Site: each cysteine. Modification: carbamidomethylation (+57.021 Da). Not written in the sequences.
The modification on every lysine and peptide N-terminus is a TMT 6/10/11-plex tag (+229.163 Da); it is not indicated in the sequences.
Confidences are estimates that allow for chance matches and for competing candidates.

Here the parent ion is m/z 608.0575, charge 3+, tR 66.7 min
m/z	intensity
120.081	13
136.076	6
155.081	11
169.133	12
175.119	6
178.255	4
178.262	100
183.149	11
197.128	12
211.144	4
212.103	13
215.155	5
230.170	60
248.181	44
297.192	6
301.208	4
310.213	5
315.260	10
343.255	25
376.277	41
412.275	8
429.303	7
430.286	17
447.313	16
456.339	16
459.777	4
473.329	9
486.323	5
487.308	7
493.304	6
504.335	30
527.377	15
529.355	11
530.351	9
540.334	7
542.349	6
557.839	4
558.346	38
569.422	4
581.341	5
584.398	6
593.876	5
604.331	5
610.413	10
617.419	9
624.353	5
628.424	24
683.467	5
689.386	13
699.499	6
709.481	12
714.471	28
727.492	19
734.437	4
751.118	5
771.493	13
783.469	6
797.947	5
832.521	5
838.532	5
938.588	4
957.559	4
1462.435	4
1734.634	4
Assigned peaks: 212.103 (PGG internal), 230.170 (tag ion), 315.260 (a1), 343.255 (b1), 376.277 (y1), 456.339 (b2), 486.323 (y2-18), 487.308 (y2-17), 504.335 (y2), 527.377 (b3), 610.413 (b4-18), 617.419 (y3), 628.424 (b4), 699.499 (a5), 709.481 (b5-18), 714.471 (y4), 727.492 (b5), 771.493 (y5), 938.588 (b8)
Assignment: LLATVPGGLGPIQK
Conf.: secure
PTMs: only the fixed ones; Calculated monoisotopic mass: 1821.1494 Da; Mass error: +0.7 ppm; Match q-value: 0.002; Residues the ladder does not order: P6-G8

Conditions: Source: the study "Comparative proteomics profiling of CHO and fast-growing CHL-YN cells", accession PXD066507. Species sampled: Cricetulus griseus. Experimental condition: tmt channels: CHO-K1-IgG cells, CHL-YN-IgG cells, lung tissue (triplicates); fraction: 23. The protease used was trypsin. Instrument: Orbitrap Fusion Lumos, HCD.